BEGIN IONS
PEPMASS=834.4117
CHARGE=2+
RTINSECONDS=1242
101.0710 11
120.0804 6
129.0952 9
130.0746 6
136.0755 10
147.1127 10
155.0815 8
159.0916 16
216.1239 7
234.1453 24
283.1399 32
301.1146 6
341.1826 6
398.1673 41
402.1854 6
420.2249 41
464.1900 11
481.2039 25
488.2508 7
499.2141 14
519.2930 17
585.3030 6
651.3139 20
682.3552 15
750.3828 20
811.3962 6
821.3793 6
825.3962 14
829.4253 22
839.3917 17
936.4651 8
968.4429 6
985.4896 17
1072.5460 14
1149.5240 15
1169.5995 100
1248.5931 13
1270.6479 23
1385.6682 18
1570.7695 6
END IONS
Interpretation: PGQDTPSGVFYVWSK [confident, 99%]
Precursor mass error: +5.8 ppm; Intensity explained: 86%; Backbone bonds with an ion: 11 of 14; Organism: Lacticaseibacillus casei; Order not fixed by the main ion series: P1-G2, S7-V9
Peak annotations:
- 147.1127: y1
- 234.1453: y2
- 420.2249: y3
- 519.2930: y4
- 682.3552: y5
- 829.4253: y6
- 1072.5460: y9
- 1169.5995: y10
- 585.3030: y10++
- 1270.6479: y11
- 1385.6682: y12
- 155.0815: b2
- 283.1399: b3
- 398.1673: b4
- 499.2141: b5
- 839.3917: b9
- 1149.5240: b11
- 1248.5931: b12
- 481.2039: b5-H2O
- 821.3793: b9-H2O
- 968.4429: b10-H2O
- 811.3962: a9
- 825.3962: precursor-H2O++
- 301.1146: internal GQD
- 341.1826: internal PSGV
- 488.2508: internal PSGVF
- 651.3139: internal PSGVFY
- 101.0710: imm. Q
- 120.0804: imm. F
- 136.0755: imm. Y
- 159.0916: imm. W

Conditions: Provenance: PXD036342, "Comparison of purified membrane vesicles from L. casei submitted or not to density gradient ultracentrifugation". Sample species: Lacticaseibacillus casei BL23. Sample details: strain: BL23; genome: NC_010999; material: membrane vesicles from culture supernatant; medium: MRS; time: 24 h growth; extract: vesicles by ultracentrifugation only; fraction: intense gel band 1. The enzyme used for digestion was trypsin. Instrument: Orbitrap Exploris 480.